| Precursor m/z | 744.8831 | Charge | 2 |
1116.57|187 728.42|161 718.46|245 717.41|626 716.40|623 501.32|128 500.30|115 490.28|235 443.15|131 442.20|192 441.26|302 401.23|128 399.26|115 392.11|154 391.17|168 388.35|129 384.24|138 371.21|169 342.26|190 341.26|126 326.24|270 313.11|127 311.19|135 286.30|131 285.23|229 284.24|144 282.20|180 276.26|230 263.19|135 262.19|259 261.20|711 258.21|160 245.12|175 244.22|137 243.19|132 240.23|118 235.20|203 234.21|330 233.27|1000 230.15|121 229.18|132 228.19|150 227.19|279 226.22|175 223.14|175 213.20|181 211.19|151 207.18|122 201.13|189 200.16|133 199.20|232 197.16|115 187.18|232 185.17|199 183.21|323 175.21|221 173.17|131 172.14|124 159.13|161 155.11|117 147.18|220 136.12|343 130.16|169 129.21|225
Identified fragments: 129.21 is y1-H2O+ | 147.18 is y1+ | 233.27 is a2+ | 243.19 is b2-H2O+ | 258.21 is y2-H2O+ | 261.20 is b2+ | 276.26 is y2+ | 391.17 is y3+ | 490.28 is y4+ | 716.40 is y6+
Proposed sequence: IFIGNLDPEVDEK
Confidence: 99%
Lower-ranked matches: none
Molecular formula: C67H105N15O23
Monoisotopic mass: 1487.7508 Da
Mass error: +0.6 ppm
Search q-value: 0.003
From protein: Splicing factor 3B subunit 4 (410434, A0A7M7R4H8)
Location: 102-114
Species: Apis mellifera

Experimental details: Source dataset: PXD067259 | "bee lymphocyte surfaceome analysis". The specimen is from Apis mellifera. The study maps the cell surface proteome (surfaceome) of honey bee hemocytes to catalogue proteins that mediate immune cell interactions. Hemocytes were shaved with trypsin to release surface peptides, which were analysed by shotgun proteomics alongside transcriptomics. Recorded for this sample: material: hemocytes; extract: cell-surface tryptic shaving peptides. The digestion used trypsin. The peptide ions were fragmented by HCD; the mass spectrometer was Orbitrap Exploris 240. Fragment m/z values are accurate only to about 0.5.